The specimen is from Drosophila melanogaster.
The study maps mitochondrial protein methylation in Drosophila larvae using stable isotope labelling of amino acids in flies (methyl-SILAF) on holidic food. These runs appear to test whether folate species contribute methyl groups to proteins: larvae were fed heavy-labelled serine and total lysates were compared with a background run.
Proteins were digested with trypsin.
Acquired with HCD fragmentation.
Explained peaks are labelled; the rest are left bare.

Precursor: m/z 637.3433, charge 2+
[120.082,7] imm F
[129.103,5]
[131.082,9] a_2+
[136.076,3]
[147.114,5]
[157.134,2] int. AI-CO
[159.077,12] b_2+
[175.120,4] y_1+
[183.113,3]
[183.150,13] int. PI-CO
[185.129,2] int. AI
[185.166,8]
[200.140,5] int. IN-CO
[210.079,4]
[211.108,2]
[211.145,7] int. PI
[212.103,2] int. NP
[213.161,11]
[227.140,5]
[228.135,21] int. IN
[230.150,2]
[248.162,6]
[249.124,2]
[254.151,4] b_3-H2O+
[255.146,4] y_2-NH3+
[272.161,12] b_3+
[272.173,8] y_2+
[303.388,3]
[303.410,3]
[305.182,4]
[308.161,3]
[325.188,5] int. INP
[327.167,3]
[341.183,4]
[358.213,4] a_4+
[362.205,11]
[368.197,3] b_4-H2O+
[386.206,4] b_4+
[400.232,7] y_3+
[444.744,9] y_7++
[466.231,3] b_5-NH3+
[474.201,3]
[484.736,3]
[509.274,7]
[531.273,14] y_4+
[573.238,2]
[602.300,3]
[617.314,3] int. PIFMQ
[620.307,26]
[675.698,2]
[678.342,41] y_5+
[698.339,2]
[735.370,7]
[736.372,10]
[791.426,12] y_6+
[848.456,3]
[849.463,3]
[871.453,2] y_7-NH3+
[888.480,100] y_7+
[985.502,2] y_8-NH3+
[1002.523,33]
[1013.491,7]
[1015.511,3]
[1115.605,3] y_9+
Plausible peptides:
#1 SAINPIFMQPR (99%)
Mods: none
Molecular formula: C57H92N16O15S
Calculated mass: 1272.6649 Da
Precursor mass error: +5.6 ppm
Intensity explained: 62%
Cleavages seen: 9 of 10
Observed mass: 1272.672 Da
Order not shown by the fragments: S1-A2